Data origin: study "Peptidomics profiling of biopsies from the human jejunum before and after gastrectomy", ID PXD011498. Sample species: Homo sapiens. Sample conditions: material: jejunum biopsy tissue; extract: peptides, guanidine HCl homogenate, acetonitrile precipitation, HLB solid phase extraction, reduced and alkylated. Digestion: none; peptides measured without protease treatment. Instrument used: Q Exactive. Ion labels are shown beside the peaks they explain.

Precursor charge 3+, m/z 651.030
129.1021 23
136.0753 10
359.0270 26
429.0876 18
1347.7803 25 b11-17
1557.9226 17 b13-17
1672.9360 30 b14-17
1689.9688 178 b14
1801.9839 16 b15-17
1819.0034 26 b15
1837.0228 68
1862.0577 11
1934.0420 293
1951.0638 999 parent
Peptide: VARLIRQEERLPIDEN
Reliability: 60%
Also possible: anything else (40%)
Measured neutral mass: 1950.068 Da